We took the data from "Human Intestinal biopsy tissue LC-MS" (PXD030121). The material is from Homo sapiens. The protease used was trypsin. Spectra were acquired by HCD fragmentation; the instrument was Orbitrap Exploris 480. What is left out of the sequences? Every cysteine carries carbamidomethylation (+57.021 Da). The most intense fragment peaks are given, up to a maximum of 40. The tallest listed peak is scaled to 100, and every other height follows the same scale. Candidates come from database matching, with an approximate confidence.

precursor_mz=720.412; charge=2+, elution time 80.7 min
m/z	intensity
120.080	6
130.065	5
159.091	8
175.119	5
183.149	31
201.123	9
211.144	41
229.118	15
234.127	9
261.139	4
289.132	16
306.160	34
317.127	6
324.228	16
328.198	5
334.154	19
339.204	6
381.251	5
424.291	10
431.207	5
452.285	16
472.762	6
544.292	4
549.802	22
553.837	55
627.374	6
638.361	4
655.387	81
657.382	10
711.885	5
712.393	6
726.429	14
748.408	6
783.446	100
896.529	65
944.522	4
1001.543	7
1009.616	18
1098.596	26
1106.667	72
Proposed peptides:
1) WFPLLGAPAGAALR (confidence 99%)
Monoisotopic mass: 1438.8085 Da
Matched intensity: 80%
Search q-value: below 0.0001
From protein: RAS protein activator like-3 (RASAL3, Q86YV0)
Protein's organism: Homo sapiens
Order taken from the database: P8-L13
Fragment ions: imm. F = 120.080, imm. W = 159.091, y1 = 175.119, internal-PL-CO = 183.149, internal-PL = 211.144, a2 = 306.160, internal-PLL = 324.228, y7 2+ = 328.198, b2 = 334.154, internal-LGAP = 339.204, internal-PLLG = 381.251, b3 = 431.207, internal-PLLGA = 452.285, b4 = 544.292, y12 2+ = 553.837, y13 2+ = 627.374, y7-NH3 = 638.361, y7 = 655.387, b5 = 657.382, y8 = 726.429, y9 = 783.446, y10 = 896.529, y11 = 1009.616, y12 = 1106.667